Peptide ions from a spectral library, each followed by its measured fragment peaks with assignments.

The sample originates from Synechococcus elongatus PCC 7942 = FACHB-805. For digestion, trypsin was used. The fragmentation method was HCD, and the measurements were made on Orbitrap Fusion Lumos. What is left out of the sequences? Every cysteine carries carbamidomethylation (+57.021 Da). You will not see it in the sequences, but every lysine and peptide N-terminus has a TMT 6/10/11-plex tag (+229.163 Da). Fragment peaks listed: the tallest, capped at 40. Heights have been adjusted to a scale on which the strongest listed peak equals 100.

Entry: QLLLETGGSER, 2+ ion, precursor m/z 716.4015
175.119 62 y(1)
176.161 14
181.260 11
230.171 67 whole tag
256.145 15
284.139 46
330.235 33 a(1)
345.225 21
358.228 62 b(1)
471.314 34 b(2)
536.374 16
584.396 31 b(3)
606.283 31 y(6)
639.466 10
659.381 10
694.876 29
697.481 24 b(4)
706.891 23
729.317 11
826.526 23 b(5)
848.407 25 y(8)
884.600 10
961.495 20 y(9)
984.591 15 b(7)
1052.479 14
1074.575 33 y(10)
1086.572 11
1156.688 10
1185.603 16
1202.635 15
1271.551 14
1273.656 28
1274.675 63
1275.672 100
1486.234 10
1621.659 14
1690.954 11
1763.524 14
1975.565 12
1979.318 10
ID confidence: high

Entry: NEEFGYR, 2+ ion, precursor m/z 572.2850
110.071 26
112.087 15 R-NH3 immonium
116.071 14
120.081 36 F immonium
136.076 86 Y immonium
158.092 28 y(1)-NH3
175.119 91 y(1)
193.097 16
230.170 55 whole tag
321.156 18 y(2)-NH3
329.238 9
344.213 13 b(1)
378.177 13 y(3)-NH3
394.217 52
445.262 14 a(2)
473.255 40 b(2)
501.283 13
515.279 27
542.272 30 y(4)
544.330 10
563.771 12 precursor-NH3^2
574.303 14 a(3)
577.319 9
602.298 53 b(3)
671.314 17 y(5)
690.400 9
721.372 12 a(4)
749.367 20 b(4)
787.425 10
800.356 11 y(6)
806.388 58 b(5)
914.400 17
941.457 12
969.439 9
971.423 12
985.436 26
986.437 100
986.527 12
988.449 50
1029.552 14
ID confidence: high

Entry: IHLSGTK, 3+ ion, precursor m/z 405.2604
110.071 30 H immonium
173.129 3 int(LS-CO)
175.119 3
201.123 3 int(LS)
218.665 2
226.663 40
230.170 29 whole tag
240.159 2
240.660 37 b(2)^2
258.671 2 y(3)-H2O^2
283.205 4
297.202 3 b(3)^2
302.187 3 y(4)-H2O^2
315.260 17 a(1)
331.713 3 b(4)-H2O^2
340.718 9 b(4)^2
342.251 2
343.255 57 b(1)
360.224 2 b(5)-H2O^2
376.276 22 y(1)
395.742 3
399.256 3 precursor-H2O^3
436.324 2
452.318 13 a(2)
477.324 13 y(2)
479.308 3
480.314 100 b(2)
515.304 2
516.334 3 y(3)-H2O
533.342 2
534.345 42 y(3)
593.397 2 b(3)
603.366 9 y(4)-H2O
620.375 3
621.377 61 y(4)
631.362 3
651.360 3
653.322 3
653.371 2
734.462 5 y(5)
ID confidence: high

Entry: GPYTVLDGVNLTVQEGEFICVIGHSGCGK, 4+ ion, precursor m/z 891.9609
110.071 20 H immonium
120.081 32 F immonium
133.043 16 C(cam) immonium
136.076 15 Y immonium
183.149 30
200.140 19 int(NL-CO)
228.135 21 int(NL)
230.171 26 whole tag
286.140 17 int(LDG)
311.172 28 int(NLT-H2O)
329.183 19 int(NLT)
430.757 19
516.783 24
648.357 56 b(4)
650.350 31 y(4)
652.325 22 y(10)^2
671.393 31
679.880 16
730.432 15
736.385 18
737.383 63 y(5)
747.424 100 b(5)
823.418 33
831.423 56
860.511 25 b(6)
874.440 32 y(6)
875.437 34 y(14)^2
931.461 92 y(7)
936.503 29
975.537 42 b(7)
995.475 27 y(16)-NH3^2
1032.556 87 b(8)
1041.561 16
1044.544 42 y(8)
1049.586 26
1054.016 15
1131.625 36 b(9)
1245.673 32 b(10)
1303.642 35 y(10)
1334.722 20
ID confidence: high